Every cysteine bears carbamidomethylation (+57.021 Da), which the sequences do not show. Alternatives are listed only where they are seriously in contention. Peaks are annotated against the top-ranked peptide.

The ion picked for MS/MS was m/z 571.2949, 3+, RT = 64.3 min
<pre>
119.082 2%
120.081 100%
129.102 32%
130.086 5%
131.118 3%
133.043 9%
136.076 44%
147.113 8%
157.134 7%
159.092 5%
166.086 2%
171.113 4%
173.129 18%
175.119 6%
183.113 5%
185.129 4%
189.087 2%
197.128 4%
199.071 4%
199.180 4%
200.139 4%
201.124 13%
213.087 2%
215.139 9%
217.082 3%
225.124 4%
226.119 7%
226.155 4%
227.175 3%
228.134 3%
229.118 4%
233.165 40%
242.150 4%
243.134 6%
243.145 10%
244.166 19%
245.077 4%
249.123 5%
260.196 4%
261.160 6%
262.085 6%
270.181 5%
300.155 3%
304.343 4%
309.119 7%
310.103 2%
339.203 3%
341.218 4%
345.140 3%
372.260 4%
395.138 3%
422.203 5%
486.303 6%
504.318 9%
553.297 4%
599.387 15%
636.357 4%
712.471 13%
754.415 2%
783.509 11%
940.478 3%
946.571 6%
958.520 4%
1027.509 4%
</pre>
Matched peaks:
ion	m/z
y1	147.113
y2	244.166
y3	372.260
y4	486.303
y5	599.387
y6	712.471
y7	783.509
y8	946.571
b2	261.160
y1-H2O	129.102
y1-NH3	130.086
y2-H2O	226.155
a2	233.165
int(AI-CO)	157.134
int(AI)	185.129
int(DT-CO)	189.087
int(DT-H2O)	199.071
int(IL-CO)	199.180
int(LN-CO)	200.139
int(LE-CO)	215.139
int(DT)	217.082
int(LE-H2O)	225.124
int(IL)	227.175
int(LN)	228.134
int(LE)	243.134
int(NK)	243.145
int(ED)	245.077
int(TC)	262.085
int(ILN)	341.218
int(CYA)	395.138
F immonium	120.081
C(cam) immonium	133.043
Y immonium	136.076
Peptide candidates:
- FLEDTCYAILNKPK (confident)
Mods: only the fixed ones | Chemical formula: C78H122N18O23S | Calculated mass: 1710.8651 Da | Explained intensity: 73% | Cleavages seen: 9 of 13

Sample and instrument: Digestion of the proteins employed trypsin. Instrument for these spectra: Q Exactive.